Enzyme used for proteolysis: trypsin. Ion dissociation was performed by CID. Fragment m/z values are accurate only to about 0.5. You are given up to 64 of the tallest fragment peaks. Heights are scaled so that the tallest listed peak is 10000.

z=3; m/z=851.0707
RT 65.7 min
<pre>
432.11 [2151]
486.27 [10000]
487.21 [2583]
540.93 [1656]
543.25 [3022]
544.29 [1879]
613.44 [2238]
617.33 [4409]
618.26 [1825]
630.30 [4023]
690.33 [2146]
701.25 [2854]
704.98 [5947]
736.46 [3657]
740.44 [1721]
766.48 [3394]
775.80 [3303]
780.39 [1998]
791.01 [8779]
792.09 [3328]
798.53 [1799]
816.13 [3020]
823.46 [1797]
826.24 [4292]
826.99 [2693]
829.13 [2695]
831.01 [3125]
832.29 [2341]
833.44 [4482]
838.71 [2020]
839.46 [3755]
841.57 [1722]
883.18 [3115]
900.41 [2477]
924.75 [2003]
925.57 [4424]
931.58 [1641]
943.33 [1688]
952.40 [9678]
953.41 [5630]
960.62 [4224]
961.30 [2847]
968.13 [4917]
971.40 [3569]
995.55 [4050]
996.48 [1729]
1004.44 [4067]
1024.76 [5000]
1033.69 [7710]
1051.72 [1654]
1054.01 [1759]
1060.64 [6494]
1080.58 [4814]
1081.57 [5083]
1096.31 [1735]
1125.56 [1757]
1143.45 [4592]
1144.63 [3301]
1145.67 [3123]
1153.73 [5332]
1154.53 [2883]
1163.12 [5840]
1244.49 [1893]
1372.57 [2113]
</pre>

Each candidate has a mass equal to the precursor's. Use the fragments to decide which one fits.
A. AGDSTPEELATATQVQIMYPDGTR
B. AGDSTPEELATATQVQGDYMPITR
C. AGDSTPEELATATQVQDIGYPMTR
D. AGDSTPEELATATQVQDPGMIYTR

B, that is, AGDSTPEELATATQVQGDYMPITR. Count of matched b and y ions: 17 for A, 19 for B, 16 for C and 16 for D.

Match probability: 99%
Assignments:
486.27,y4
617.33,y5
780.39,y6
952.40,y8
1080.58,y9
540.93,y9(2+)
704.98,y12(2+)
740.44,y13(2+)
791.01,y14(2+)
826.24,y15(2+)
883.18,y16(2+)
1060.64,y19(2+)
432.11,b5
900.41,b9
971.40,b10
1143.45,b12
1244.49,b13
1372.57,b14
736.46,b15(2+)
829.13,b17(2+)
968.13,b19(2+)
1033.69,b20(2+)
1051.72,y19-H2O(2+)
487.21,y4+i
618.26,y5+i
953.41,y8+i
1144.63,b12+i